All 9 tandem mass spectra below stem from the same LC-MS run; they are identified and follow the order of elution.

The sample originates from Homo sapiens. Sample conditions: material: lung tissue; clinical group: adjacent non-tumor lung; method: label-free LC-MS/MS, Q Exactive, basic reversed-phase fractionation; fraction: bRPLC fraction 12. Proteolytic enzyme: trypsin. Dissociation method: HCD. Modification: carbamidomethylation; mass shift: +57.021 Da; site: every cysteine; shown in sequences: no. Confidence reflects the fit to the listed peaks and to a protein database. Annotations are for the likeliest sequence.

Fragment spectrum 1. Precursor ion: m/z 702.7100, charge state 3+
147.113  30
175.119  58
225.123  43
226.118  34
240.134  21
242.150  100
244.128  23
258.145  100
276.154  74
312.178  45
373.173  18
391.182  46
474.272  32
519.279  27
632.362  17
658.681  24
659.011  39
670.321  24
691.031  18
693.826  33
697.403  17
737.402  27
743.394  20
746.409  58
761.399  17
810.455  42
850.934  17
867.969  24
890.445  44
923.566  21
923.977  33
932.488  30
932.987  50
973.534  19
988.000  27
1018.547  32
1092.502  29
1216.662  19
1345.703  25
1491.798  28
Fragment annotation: y1 +K 147.113, y2 +E 276.154, y3 +D 391.182, y4 +K 519.279, y5 +I 632.362, y6 +E 761.399, y7 +E 890.445, y8 +K 1018.547, y12 1491.798, y12++ 746.409, y13++ +K 810.455, y14++ +D 867.969, y15++ +E 932.488, b2 +LQ 242.150, y2-H2O 258.145, y3-H2O 373.173, y6-H2O 743.394, y12-H2O++ 737.402, y15-NH3++ 923.977, y16-NH3++ 988.000, b2-NH3 225.123, int DK 244.128, int KPTF 474.272, y15++ iso1 932.987
Leading candidate: LQEDKPTFKKEEIKDEK via the M+1 peak, 90%

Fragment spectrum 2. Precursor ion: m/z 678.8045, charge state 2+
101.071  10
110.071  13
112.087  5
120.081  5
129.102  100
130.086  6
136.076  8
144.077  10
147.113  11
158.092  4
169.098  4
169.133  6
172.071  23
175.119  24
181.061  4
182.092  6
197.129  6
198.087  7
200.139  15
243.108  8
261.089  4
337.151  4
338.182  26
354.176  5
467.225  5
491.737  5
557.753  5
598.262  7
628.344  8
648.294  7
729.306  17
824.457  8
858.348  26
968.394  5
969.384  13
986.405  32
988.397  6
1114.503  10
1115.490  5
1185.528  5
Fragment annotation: y1 +R 175.119, y2 +Y 338.182, y3 +E 467.225, y4 +M 598.262, y5 +M 729.306, y6 +E 858.348, y7 +Q 986.405, y8 +K 1114.503, y8++ 557.753, y9 +A 1185.528, b1 +[Carbamyl]-Q 172.071, b2 +A 243.108, y1-NH3 158.092, y7-H2O 968.394, y7-NH3 969.384, b3-NH3 354.176, a1 144.077, int AK 200.139, int EM 261.089, immonium Q 101.071, immonium R-NH3 112.087, immonium Y 136.076
Leading candidate: [Carbamyl]-QAKQEMMEYR, 99%

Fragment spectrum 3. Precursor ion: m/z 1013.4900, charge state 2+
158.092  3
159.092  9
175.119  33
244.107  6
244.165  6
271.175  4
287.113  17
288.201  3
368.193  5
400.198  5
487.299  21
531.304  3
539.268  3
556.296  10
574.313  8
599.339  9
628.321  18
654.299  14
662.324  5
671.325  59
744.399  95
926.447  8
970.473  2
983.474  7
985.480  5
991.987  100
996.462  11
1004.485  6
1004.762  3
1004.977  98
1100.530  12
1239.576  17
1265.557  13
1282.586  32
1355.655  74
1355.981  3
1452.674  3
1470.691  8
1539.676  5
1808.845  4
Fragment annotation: y1 +R 175.119, y2 +I 288.201, y4 +QA 487.299, y7 +AGE 744.399, y11 1100.530, y14 +PSA 1355.655, y15 +D 1470.691, b2 +[Carbamyl]-GW 287.113, b3 +L 400.198, b4 +R 556.296, b5 +D 671.325, b8 +PSA 926.447, b12 1282.586, b15 +AGE 1539.676, y1-NH3 158.092, y2-NH3 271.175, y15-H2O 1452.674, b4-NH3 539.268, b5-NH3 654.299, b9-NH3 996.462, b12-NH3 1265.557, parent-H2O++ 1004.485, parent-NH3++ 1004.977, immonium W 159.092
Leading candidate: [Carbamyl]-GWLRDPSASPGDAGEQAIR, 99%

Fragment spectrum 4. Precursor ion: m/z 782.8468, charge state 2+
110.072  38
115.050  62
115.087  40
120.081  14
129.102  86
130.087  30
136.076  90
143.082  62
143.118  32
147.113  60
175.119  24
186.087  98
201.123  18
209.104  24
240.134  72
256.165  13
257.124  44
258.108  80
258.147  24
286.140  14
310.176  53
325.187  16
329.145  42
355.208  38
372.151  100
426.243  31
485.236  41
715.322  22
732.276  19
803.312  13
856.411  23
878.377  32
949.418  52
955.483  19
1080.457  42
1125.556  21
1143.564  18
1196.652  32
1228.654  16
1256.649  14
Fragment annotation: y1 +K 147.113, y3 +HA 355.208, y4 +A 426.243, y6 +CE 715.322, y7 +Y 878.377, y8 +A 949.418, y9 +M 1080.457, b1 +[Carbamyl]-A 115.050, b2 +A 186.087, b3 +A 257.124, b4 +D 372.151, b5 +L 485.236, y1-H2O 129.102, y1-NH3 130.087, y2-NH3 201.123, int AA-CO 115.087, int AA 143.082, int AH 209.104, int AAD 258.108, immonium H 110.072, immonium Y 136.076
Leading candidate: [Carbamyl]-AAADLMAYCEAHAK, 99%

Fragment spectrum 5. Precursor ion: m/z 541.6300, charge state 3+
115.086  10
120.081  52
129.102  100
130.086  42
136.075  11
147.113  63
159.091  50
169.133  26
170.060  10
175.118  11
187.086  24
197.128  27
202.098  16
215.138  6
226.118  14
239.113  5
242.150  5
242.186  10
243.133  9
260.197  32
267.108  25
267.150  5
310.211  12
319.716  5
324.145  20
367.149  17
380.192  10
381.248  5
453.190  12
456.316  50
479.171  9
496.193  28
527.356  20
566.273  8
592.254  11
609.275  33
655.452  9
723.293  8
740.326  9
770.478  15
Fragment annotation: y1 +K 147.113, y2 +L 260.197, y4 +PV 456.316, y5 +A 527.356, y6 +K 655.452, y7 +D 770.478, b2 +[Carbamyl]-WH 367.149, b3 +E 496.193, b4 +L 609.275, b5 +M 740.326, y1-H2O 129.102, y1-NH3 130.086, y2-H2O 242.186, y6-NH3++ 319.716, a1 202.098, int PV-CO 169.133, int PV 197.128, int EL-CO 215.138, int HE-CO 239.113, int EL 243.133, int HE 267.108, int PVL 310.211, int HEL 380.192, int APVL 381.248, immonium W 159.091
Leading candidate: [Carbamyl]-WHELMLDKAPVLK, 99%

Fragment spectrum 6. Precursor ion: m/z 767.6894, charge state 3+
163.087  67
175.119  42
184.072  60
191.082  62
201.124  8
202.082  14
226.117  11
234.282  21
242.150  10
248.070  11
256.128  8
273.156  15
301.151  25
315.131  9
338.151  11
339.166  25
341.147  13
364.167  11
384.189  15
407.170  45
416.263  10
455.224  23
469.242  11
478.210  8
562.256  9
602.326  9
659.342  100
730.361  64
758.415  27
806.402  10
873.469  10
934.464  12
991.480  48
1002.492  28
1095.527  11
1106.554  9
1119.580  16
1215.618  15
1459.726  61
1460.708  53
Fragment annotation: y1 +R 175.119, y5 659.342, y6 +F 806.402, y7 +Q 934.464, y8 +G 991.480, y9 +K 1119.580, y13 1459.726, y13++ 730.361, b1 +[Carbamyl]-F 191.082, b2 +F 338.151, b3-H2O 407.170, b4-H2O 478.210, a1 163.087, int SC 248.070, int DKG 301.151, int PGAD 341.147, int PGADK 469.242
Leading candidate: [Carbamyl]-FFSASCVPGADKGQFPNLCR, 90%

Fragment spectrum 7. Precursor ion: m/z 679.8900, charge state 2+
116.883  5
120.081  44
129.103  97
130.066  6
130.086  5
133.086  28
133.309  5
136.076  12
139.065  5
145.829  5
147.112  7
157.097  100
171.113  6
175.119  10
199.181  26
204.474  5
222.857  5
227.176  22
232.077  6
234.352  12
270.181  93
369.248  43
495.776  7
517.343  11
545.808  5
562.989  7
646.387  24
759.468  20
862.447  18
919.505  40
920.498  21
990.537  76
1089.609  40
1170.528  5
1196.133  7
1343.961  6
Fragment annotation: y1 +K 147.112, y4 +TLR 517.343, y5 +E 646.387, y6 +I 759.468, y7 +C 919.505, y8 +A 990.537, y8++ 495.776, y9 +V 1089.609, b1 +[Carbamyl]-I 157.097, b2 +I 270.181, b3 +V 369.248, y1-NH3 130.086, a1 129.103, int VA 171.113, int AC 232.077
Leading candidate: [Carbamyl]-IIVACIETLRK, 90%

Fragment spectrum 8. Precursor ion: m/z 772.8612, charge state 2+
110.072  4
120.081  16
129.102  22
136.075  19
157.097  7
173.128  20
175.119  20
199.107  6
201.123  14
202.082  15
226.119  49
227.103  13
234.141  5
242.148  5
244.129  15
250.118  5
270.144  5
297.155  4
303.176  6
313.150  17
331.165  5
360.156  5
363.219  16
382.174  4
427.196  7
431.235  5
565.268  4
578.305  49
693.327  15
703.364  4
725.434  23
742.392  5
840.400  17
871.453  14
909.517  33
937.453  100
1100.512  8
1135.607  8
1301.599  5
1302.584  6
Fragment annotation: y1 +R 175.119, y3 +GA 303.176, y4 +Q 431.235, y5 +F 578.305, y6 +D 693.327, y7 +F 840.400, y8 +P 937.453, y9 +Y 1100.512, y11 +SN 1301.599, b2 +[Carbamyl]-SL 244.129, b3 +S 331.165, b2-H2O 226.119, b3-H2O 313.150, b4-H2O 427.196, int LS-CO 173.128, int LS 201.123, int SN 202.082, int PFD 360.156, immonium F 120.081, immonium Y 136.075
Leading candidate: [Carbamyl]-SLSNYPFDFQGAR, 99%

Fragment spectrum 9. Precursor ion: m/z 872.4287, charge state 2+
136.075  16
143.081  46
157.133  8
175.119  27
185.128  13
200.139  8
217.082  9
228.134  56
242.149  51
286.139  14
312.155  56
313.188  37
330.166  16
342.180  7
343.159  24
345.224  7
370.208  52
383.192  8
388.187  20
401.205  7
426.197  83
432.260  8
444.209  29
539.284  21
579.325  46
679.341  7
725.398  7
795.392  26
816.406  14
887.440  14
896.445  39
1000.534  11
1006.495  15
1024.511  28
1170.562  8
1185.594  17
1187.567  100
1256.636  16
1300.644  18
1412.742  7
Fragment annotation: y1 +R 175.119, y3 +GI 345.224, y4 +S 432.260, y5 +F 579.325, y7 +TD 795.392, y8 +T 896.445, y9 +Q 1024.511, y10 +Y 1187.567, y11 +I 1300.644, b2 +[Carbamyl]-AI 228.134, b3 +D 343.159, b4 +T 444.209, y9-H2O 1006.495, b4-H2O 426.197, b5-H2O 539.284, a2 200.139, int DT 217.082, int IDT-H2O 312.155, int IDT 330.166, immonium Y 136.075
Leading candidate: [Carbamyl]-AIDTIYQTTDFSGIR, 99%